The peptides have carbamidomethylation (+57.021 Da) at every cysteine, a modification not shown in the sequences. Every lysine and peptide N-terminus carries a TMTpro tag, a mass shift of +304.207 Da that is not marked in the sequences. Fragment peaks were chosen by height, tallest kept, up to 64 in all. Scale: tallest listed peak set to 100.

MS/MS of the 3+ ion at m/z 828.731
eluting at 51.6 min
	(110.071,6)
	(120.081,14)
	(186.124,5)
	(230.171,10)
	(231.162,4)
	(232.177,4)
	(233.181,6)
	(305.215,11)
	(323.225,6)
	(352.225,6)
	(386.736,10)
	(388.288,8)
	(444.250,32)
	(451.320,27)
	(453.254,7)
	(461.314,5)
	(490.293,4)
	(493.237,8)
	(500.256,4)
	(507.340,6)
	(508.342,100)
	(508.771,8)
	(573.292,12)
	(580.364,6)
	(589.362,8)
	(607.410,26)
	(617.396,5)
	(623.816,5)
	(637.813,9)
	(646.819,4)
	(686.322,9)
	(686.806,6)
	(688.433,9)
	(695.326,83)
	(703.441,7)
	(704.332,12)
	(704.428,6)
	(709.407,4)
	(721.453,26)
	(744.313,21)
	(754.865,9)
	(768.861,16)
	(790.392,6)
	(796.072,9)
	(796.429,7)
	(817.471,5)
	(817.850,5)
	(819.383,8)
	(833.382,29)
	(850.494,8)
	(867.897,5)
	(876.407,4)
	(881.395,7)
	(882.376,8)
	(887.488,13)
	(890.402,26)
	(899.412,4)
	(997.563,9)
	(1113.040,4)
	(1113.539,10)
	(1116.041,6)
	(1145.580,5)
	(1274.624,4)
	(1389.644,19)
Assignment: RIES(+79.97)DEEEDFENVGK
Estimated confidence: secure
Could also be: none
Mods: phosphorylation on S4 | Theoretical neutral mass: 2483.1714 Da | Cleavages seen: 10 of 14 | From protein: Remodeling and spacing factor 1 (RSF1, Q96T23) | Residues: 1342-1356 | Organism: Homo sapiens | Neutral mass: 2483.171 Da | Termini: one end was not made by the enzyme | Residues the ladder does not order: I2-E3, S4-D5
Fragment matches:
- y1, 451.320
- y2, 508.342
- y3, 607.410
- y4, 721.453
- y5, 850.494
- y6, 997.563
- b1, 461.314
- b1++, 231.162
- b3, 703.441
- b3++, 352.225
- b5++, 493.237
- b8++, 686.806
- b9++, 744.313
- b10++, 817.850
- b11++, 882.376
- y4-NH3, 704.428
- b4-H3PO4++, 386.736
- b5-H3PO4, 887.488
- b5-H3PO4++, 444.250
- b6-H3PO4++, 508.771
- b7-H3PO4, 1145.580
- b7-H3PO4++, 573.292
- b8-H3PO4, 1274.624
- b8-H3PO4++, 637.813
- b9-H3PO4, 1389.644
- b9-H3PO4++, 695.326
- b10-H3PO4++, 768.861
- b11-H3PO4++, 833.382
- b12-H3PO4++, 890.402
- p-H3PO4+++, 796.072
- F immonium, 120.081
- tag ion, 305.215

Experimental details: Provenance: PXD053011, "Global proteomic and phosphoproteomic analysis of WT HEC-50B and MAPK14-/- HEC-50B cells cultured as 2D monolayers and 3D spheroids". The sample was sourced from Homo sapiens. Digestion: trypsin. Spectra from Orbitrap Exploris 480, fragmentation method HCD.